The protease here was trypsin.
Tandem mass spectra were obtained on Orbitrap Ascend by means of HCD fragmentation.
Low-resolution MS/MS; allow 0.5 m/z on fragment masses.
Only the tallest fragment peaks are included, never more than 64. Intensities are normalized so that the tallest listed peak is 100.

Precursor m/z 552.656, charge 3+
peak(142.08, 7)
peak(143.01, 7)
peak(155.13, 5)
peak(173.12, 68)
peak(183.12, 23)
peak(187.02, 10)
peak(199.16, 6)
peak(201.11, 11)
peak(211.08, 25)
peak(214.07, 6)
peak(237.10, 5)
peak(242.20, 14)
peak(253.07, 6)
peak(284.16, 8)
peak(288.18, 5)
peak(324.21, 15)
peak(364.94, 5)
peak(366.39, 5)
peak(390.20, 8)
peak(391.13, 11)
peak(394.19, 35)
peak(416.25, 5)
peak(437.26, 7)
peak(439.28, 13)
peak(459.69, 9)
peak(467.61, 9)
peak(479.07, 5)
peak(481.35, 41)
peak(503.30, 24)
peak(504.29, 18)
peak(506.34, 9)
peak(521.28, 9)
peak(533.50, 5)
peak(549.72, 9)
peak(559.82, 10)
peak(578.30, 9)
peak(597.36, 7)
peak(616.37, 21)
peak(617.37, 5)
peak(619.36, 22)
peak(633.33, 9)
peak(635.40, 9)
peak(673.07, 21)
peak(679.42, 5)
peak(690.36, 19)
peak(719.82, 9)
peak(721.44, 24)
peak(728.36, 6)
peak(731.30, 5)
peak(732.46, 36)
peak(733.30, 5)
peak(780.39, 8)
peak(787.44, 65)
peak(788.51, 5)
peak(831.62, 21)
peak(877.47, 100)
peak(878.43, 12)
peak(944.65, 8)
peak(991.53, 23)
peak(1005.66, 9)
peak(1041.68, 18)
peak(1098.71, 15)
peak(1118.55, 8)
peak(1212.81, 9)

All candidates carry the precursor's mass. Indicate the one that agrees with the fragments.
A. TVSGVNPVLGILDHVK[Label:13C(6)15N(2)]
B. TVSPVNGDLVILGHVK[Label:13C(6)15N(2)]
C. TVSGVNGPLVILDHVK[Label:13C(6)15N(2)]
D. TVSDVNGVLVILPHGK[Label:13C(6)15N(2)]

C, which is TVSGVNGPLVILDHVK[Label:13C(6)15N(2)]. Series b and y, matched ions: 12 for A, 5 for B, 17 for C and 9 for D.

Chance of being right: 99%
Peak labels:
* 155.13 = y1 +K[Label:13C(6)15N(2)]
* 391.13 = y3 +HV
* 506.34 = y4 +D
* 619.36 = y5 +L
* 732.46 = y6 +I
* 831.62 = y7 +V
* 944.65 = y8 +L
* 1041.68 = y9 +P
* 521.28 = y9++
* 1098.71 = y10 +G
* 549.72 = y10++
* 1212.81 = y11 +N
* 728.36 = y14++ +SGV
* 201.11 = b2 +TV
* 288.18 = b3 +S
* 633.33 = b13++
* 237.10 = y2-NH3
* 183.12 = b2-H2O
* 597.36 = b7-H2O
* 173.12 = a2
* 733.30 = y6 isotope